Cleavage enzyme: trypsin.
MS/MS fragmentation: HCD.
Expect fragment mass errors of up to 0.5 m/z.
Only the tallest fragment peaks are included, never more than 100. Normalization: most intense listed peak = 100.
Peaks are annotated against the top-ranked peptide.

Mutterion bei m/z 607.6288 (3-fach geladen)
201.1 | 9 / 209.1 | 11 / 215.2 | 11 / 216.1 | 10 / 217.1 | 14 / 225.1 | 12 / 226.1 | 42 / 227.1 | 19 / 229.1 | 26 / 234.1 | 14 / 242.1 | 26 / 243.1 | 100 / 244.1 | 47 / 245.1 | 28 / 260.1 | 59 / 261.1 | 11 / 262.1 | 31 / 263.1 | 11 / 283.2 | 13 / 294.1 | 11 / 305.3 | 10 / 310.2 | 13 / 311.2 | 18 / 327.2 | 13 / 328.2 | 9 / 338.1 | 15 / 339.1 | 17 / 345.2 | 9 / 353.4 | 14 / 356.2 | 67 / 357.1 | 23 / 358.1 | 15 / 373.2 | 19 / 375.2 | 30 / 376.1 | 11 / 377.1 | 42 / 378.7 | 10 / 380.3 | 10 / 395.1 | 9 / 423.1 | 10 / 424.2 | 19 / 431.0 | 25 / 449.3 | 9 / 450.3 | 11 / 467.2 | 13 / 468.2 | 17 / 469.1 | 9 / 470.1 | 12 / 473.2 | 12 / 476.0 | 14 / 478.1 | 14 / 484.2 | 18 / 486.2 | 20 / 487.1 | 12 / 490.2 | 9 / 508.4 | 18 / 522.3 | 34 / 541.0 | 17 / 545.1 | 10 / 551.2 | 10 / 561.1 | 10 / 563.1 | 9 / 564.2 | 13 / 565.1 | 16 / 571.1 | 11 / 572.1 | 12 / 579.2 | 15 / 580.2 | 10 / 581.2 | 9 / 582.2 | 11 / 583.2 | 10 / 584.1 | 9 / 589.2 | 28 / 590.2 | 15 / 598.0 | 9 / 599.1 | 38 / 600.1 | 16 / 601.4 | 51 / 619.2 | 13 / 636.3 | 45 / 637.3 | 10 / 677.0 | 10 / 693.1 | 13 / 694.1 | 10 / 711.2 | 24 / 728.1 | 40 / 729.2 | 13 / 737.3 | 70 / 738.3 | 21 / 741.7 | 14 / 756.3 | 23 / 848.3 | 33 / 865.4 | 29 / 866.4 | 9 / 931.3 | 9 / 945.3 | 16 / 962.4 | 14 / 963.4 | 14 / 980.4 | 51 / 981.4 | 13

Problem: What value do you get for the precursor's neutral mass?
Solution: 1819.865 Da, from (m/z − 1.00728) × 3.

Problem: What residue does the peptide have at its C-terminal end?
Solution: Lysine [K].

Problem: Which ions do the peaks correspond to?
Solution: 242.1 (y2-H2O+); 243.1 (b2+); 260.1 (y2+); 338.1 (b3-H2O+); 339.1 (b3-NH3+); 356.2 (b3+); 375.2 (y3+); 376.1 (y3+ M+1); 467.2 (b4-NH3+); 484.2 (b4+); 522.3 (y4+); 582.2 (b5-NH3+); 599.1 (b5+); 600.1 (b5+ M+1); 636.3 (y5+); 637.3 (y5+ M+1); 711.2 (b6-NH3+); 728.1 (b6+); 729.2 (b6+ M+1); 737.3 (y6+); 738.3 (y6+ M+1); 865.4 (y7+); 866.4 (y7+ M+1); 980.4 (y8+); 981.4 (y8+ M+1)

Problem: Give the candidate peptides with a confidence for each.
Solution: NQLQDELDQTNFDLK [99%]

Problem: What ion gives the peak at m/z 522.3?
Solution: That's y4+ at m/z 522.3, in other words the last 4 residues (FDLK), charge 1+.